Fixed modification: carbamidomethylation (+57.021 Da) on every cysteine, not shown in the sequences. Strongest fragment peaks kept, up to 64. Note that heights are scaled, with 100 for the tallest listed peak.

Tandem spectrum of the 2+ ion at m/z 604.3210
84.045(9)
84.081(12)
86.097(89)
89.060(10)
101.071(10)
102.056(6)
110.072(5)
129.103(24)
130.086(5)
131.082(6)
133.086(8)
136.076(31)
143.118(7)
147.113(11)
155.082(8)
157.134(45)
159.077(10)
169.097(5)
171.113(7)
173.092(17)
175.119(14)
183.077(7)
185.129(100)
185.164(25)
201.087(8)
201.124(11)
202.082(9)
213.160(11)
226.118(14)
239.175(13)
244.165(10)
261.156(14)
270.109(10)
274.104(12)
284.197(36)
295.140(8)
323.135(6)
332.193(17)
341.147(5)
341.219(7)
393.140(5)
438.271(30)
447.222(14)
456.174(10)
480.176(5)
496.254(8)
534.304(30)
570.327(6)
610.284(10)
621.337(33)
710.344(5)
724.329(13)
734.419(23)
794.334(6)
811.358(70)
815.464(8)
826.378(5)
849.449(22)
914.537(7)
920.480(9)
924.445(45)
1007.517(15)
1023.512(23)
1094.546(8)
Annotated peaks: 84.081 is immonium K-NH3, 86.097 is immonium L/I, 129.103 is y1-H2O, 130.086 is y1-NH3, 136.076 is immonium Y, 143.118 is int. AV-CO, 147.113 is y1, 157.134 is a2, 171.113 is int. AV, 185.129 is b2, 185.164 is int. VL-CO, 201.124 is int. LS, 202.082 is int. SN, 213.160 is int. VL, 261.156 is y2, 284.197 is b3, 332.193 is y3, 393.140 is int. NYD, 447.222 is y4, 480.176 is int. SNYD, 610.284 is y5, 724.329 is y6, 794.334 is y7-NH3, 811.358 is y7, 924.445 is y8, 1023.512 is y9, 1094.546 is y10
Candidates, best first:
#1 LAVLSNYDANK (prob. 99%)
PTMs: none
Elemental formula: C53H86N14O18
Calculated monoisotopic mass: 1206.6245 Da
Error: +2.5 ppm
Share of listed intensity explained: 61%
Bonds covered: 10 of 10
Source protein: Epidermal growth factor receptor (EGFR, P00533)
Organism: Homo sapiens
Residues the ladder does not order: none

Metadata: In terms of species, the sample is from Homo sapiens. Sample conditions: material: cells; genotype: wild type EGFR; treatment: EGF; extract: EGFR immunoprecipitate; method: AP-MS, Q Exactive. Fragmented by HCD.